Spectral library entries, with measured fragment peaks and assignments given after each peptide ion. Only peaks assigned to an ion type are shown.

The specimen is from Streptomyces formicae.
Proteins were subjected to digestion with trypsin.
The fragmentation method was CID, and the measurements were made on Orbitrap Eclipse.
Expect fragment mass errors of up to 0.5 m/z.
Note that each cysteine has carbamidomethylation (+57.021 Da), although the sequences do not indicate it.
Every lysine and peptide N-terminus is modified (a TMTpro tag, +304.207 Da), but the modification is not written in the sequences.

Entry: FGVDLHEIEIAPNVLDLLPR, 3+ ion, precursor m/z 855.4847
487.31 10 b6++
498.30 6 y4
551.85 57 b7++
608.48 37 b8++ or b3
613.39 3 y5
672.80 76 b9++
723.42 30 b4
724.50 9 b4 isotope
726.48 4 y6
729.40 60 b10++
755.93 3 b11-H2O++
764.90 73 b11++
813.47 3 b12++
836.48 12 b5
919.96 4 b14++
921.98 11 y16++
973.53 4 b6
976.49 3 b15++
1034.02 8 b16++
1036.59 100 y9
1037.58 37 y9 isotope
1090.54 8 b17++
1107.65 44 y10
1108.61 20 y10 isotope
1147.13 10 b18++
1195.73 3 b19++
1220.74 22 y11
1221.76 10 y11 isotope
1349.75 17 y12
1350.73 9 y12 isotope
1457.70 3 b10
1462.85 10 y13
1463.81 6 y13 isotope
1528.82 4 b11
1591.81 4 y14
Confidence: almost certain, 99%

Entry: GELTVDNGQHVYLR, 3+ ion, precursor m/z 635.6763
436.70 14 y7++
451.29 100 y3
452.24 42 y3 isotope
491.31 19 b2
493.73 74 y8++
545.77 18 b8++
550.29 45 y4
604.37 31 b3
609.95 21 b9++
678.31 25 b10++
687.40 58 y5
705.42 46 b4
706.35 17 b4 isotope
728.35 32 b11++
804.52 21 b5
809.45 17 b12++
866.36 41 b13++
872.45 20 y7
919.50 61 b6
920.49 45 b6 isotope
986.51 14 y8
1101.53 23 y9
1102.49 19 y9 isotope
Confidence: almost certain, 99%

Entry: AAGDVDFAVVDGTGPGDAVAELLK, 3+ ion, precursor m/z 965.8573
451.35 100 y1
564.39 53 y2
658.89 27 y10++
677.45 18 y3
738.23 19 y12++
766.39 24 y13++
781.38 21 b14-H2O++
806.50 33 y4
877.56 40 y5
878.56 26 y5 isotope
923.43 25 y16++
976.74 18 y6
1051.47 25 b8
1110.51 36 b21++
1150.54 46 b9
1151.61 32 b9 isotope
1157.55 27 b22-H2O++
1249.73 44 b10
1250.60 33 b10 isotope
1316.80 56 y10
1317.66 27 y10 isotope
1364.67 29 b11
1365.76 18 b11 isotope
1579.84 18 b14
Confidence: almost certain, 99%

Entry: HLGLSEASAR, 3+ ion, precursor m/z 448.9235
221.60 9 b1++
278.14 21 b2++
306.69 94 b3++
310.58 5 y6++
333.13 14 y3
363.18 59 b4++
397.75 25 b5-H2O++
404.22 40 y4
405.11 6 y4 isotope
406.67 27 b5++
414.26 11 a1
442.24 73 b1
443.00 80 precursor-H2O+++
462.24 17 b6-H2O++
471.27 31 b6++
506.73 13 b7++
533.26 40 y5
534.12 5 y5 isotope
555.28 8 b2
602.27 5 y6-H2O
612.38 12 b3
620.26 100 y6
621.19 22 y6 isotope
733.37 21 y7
734.56 5 y7 isotope
790.45 33 y8
791.29 8 y8 isotope
Confidence: almost certain, 99%

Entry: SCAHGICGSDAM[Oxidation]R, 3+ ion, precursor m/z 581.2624
380.68 7 b4++
393.19 4 y3
406.66 2 y7++
409.23 12 b5++
465.78 10 b6++
560.05 100 y10++
623.31 6 b3
652.27 3 y6
675.30 11 b10++
812.26 8 y7
813.25 2 y7 isotope
925.41 2 y8
982.42 5 y9
983.38 3 y9 isotope
Confidence: almost certain, 99%